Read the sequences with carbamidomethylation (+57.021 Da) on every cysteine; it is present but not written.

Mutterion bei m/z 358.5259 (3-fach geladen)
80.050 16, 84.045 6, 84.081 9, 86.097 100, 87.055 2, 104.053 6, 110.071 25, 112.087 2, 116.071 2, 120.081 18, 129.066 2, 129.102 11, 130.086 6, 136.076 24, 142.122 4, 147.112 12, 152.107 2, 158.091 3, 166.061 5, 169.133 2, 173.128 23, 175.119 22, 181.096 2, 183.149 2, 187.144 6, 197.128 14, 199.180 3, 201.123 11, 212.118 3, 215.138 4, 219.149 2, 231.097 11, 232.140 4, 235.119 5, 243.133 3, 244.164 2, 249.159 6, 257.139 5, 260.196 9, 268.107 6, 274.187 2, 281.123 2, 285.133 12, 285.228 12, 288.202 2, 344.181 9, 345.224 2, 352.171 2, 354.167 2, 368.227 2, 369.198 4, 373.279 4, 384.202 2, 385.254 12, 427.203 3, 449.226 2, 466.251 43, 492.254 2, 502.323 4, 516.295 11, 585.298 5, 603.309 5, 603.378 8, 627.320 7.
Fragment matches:
y1 175.119
y2 232.140
y3 369.198
y4 466.251
y5 603.309
y1-NH3 158.091
y3-NH3 352.171
y4-NH3 449.226
b6-H2O++ 344.181
a1 84.045
a2 197.128
internal HP 235.119
internal FH-CO 257.139
internal FH 285.133
internal VFH 384.202
Imm-L/I 86.097
Imm-H 110.071
Imm-R-NH3 112.087
Imm-F 120.081
Assignment: (pyro)-QLVFHPHGR
Estimated confidence: 99%
Alternative assignments: n/a
Mods: cyclisation to pyroglutamate on the N-terminus | Theoretical neutral mass: 1072.5566 Da | Error: -0.7 ppm | Intensity explained: 51% | Measured neutral mass: 1072.556 Da | Order not shown by the fragments: Q1-F4

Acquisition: The sample originates from Schistosoma mansoni. Experimental condition: material: male head; time: adult, 45 days after mouse infection; sex: male. The digesting enzyme was trypsin.